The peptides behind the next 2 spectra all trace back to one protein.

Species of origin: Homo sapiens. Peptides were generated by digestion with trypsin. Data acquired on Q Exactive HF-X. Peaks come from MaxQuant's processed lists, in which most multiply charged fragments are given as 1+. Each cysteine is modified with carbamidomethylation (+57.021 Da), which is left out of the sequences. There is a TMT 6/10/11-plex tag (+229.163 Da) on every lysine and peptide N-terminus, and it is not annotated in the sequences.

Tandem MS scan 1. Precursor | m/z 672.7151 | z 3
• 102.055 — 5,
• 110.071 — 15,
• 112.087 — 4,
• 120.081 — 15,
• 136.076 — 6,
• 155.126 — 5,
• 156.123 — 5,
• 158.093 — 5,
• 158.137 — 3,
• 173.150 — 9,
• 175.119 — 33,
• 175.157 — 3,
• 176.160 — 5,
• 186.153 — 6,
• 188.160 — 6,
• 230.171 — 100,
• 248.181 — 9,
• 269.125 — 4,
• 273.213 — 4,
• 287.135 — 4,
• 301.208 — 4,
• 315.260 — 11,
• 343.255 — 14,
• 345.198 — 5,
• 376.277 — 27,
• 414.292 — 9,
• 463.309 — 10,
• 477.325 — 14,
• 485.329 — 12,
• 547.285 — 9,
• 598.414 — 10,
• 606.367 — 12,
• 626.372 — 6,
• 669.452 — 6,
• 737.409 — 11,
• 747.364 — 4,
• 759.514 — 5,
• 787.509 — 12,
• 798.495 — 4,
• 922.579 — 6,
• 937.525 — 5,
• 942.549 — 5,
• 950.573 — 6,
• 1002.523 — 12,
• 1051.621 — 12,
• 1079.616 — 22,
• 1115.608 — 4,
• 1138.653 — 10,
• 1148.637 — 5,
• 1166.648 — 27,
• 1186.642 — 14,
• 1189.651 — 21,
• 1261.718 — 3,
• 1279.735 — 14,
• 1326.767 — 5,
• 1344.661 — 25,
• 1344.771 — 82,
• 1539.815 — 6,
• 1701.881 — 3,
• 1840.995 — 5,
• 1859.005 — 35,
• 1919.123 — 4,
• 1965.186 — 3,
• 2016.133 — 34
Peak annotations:
  102.055 imm. E
  136.076 imm. Y
  230.171 tag ion
  273.213 a1
  301.208 b1
  376.277 y1
  477.325 y2
  606.367 y3
  737.409 y4
  759.514 a3
  787.509 b3
  922.579 a4
  937.525 y6
  950.573 b4
  1051.621 a5
  1079.616 b5
  1138.653 a6
  1148.637 b6-H2O
  1166.648 b6
  1261.718 b7-H2O
  1279.735 b7
  1539.815 b9
  2016.133 precursor
Sequence: AKEYESLMETK
Estimated confidence: 0.99

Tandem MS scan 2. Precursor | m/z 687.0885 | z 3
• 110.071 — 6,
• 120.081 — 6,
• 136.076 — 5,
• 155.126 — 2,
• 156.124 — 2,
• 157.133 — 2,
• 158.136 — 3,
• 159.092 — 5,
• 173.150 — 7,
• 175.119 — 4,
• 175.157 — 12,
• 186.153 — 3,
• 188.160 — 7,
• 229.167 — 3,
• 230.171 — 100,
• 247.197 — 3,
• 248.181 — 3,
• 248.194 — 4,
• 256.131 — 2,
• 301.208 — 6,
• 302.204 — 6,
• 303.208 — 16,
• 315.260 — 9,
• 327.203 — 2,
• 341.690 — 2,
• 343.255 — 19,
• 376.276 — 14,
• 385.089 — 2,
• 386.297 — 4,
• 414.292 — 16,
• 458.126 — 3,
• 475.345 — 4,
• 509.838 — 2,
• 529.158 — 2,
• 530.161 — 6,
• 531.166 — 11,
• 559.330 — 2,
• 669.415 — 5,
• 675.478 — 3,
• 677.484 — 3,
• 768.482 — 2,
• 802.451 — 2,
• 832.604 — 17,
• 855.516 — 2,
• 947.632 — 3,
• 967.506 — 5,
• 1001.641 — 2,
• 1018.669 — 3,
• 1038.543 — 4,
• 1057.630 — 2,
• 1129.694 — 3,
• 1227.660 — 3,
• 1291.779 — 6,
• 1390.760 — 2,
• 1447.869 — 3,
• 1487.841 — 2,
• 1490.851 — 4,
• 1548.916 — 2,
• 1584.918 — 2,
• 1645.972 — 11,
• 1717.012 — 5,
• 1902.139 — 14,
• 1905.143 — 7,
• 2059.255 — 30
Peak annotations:
  159.092 imm. W
  230.171 tag ion
  256.131 internal PTG
  315.260 a1
  343.255 b1
  376.276 y1
  386.297 a2
  414.292 b2
  475.345 y2
  509.838 y5^2
  669.415 b5
  768.482 b6
  832.604 y3
  855.516 b7
  947.632 y4
  1001.641 y5-NH3
  1018.669 y5
  1227.660 b10
  1291.779 y7
  1447.869 y9
  1548.916 y10
  1584.918 b11
  1645.972 y11
  1717.012 y12
  2059.255 precursor
Sequence: LAPTGVSWADKVK
Estimated confidence: 0.99

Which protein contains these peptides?
S phase cyclin A-associated protein in the endoplasmic reticulum (SCAPER, Q9BY12).

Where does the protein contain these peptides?
LAPTGVSWADKVK (215-227), AKEYESLMETK (883-893).

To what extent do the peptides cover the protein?
Of the 1400 residues in the protein, the peptides cover 24, or 2%.